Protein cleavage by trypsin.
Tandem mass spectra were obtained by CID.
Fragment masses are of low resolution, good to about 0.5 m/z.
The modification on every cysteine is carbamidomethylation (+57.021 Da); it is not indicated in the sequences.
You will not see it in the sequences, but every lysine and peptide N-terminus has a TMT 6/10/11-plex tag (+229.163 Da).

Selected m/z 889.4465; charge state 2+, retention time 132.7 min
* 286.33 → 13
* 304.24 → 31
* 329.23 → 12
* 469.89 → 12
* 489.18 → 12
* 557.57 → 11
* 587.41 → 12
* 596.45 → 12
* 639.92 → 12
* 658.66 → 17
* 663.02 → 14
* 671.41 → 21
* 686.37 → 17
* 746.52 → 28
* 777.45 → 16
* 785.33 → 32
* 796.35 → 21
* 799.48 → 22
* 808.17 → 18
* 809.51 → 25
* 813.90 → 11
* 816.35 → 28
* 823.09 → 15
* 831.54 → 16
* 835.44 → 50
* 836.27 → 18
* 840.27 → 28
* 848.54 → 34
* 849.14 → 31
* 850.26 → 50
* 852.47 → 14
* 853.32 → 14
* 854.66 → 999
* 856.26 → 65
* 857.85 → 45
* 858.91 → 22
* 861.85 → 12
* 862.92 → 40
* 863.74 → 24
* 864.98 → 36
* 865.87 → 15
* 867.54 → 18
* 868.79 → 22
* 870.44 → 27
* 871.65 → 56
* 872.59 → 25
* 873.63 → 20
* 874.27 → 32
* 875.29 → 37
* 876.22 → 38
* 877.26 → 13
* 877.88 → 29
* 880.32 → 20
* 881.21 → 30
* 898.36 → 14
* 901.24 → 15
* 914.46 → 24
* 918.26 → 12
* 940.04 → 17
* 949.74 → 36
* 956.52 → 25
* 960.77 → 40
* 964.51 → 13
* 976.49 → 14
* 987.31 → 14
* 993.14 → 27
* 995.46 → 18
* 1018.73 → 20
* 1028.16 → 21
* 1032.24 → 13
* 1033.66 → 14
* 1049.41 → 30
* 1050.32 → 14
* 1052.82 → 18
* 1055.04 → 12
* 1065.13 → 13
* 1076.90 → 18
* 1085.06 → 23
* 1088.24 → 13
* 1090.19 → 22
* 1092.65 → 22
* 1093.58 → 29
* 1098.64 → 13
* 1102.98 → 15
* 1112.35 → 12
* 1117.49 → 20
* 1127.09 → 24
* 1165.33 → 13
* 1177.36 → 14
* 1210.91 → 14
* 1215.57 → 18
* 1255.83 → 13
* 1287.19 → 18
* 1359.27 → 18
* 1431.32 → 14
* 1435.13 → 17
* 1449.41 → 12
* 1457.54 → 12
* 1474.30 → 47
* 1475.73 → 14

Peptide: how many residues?
Residues: 13.

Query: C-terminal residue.
Arginine (R).

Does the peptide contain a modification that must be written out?
The answer is no.

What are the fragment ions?
* 304.24 = y2 +ER
* 785.33 = b5
* 854.66 = b6-H2O
* 880.32 = p-H2O++

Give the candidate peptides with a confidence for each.
VEEVVSLMNEDER
Confidence in the match: probable

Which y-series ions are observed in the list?
y2.

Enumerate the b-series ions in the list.
b5.